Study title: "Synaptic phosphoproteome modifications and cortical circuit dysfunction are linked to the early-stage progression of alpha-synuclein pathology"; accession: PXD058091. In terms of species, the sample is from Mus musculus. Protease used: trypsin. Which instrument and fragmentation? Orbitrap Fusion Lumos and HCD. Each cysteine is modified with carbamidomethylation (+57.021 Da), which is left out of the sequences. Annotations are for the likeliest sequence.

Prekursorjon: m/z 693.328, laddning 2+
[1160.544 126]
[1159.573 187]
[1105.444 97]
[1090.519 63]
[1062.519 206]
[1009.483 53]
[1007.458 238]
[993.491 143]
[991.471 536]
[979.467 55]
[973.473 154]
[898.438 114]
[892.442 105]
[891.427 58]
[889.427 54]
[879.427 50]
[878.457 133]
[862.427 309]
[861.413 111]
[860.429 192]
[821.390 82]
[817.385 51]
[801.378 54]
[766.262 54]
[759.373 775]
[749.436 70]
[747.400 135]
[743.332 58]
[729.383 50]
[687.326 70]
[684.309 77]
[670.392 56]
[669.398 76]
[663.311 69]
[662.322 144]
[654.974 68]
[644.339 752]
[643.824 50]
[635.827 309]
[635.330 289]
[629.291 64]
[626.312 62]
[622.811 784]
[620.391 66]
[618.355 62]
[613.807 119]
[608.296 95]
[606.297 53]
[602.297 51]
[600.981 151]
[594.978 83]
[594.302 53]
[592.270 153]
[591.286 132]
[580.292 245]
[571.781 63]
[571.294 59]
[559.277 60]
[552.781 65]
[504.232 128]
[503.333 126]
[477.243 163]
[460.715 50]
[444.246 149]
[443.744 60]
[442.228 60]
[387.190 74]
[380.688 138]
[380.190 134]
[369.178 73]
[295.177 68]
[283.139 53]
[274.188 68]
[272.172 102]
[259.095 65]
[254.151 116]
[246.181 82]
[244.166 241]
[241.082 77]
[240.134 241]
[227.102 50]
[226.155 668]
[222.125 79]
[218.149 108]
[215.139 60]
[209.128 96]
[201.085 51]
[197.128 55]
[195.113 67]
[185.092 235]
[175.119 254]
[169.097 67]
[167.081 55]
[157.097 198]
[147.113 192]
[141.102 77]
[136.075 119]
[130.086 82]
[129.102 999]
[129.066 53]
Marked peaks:
- 147.11: y1 +K
- 620.39: y5
- 749.44: y6 +E
- 878.46: y7 +E
- 993.49: y8 +D
- 629.29: y10²⁺ +PS(ph)
- 226.16: b2 +KP
- 766.26: b6
- 129.10: y1-H2O
- 130.09: y1-NH3
- 1062.52: y9-H3PO4
- 1159.57: y10-H3PO4
- 580.29: y10-H3PO4²⁺
- 209.13: b2-NH3
- 295.18: b3-H3PO4
- 571.29: b10-H3PO4²⁺
- 644.34: p-H3PO4²⁺
- 684.31: p-H2O²⁺
Sequences that fit:
- KPS(ph)DEEFAVRK (prob. 0.99)
Modified residues: phosphorylation on S3
Chemical formula: C57H93N16O22P
Intensity explained: 29%
Bond coverage: 7 of 10
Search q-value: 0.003
Species: Mus musculus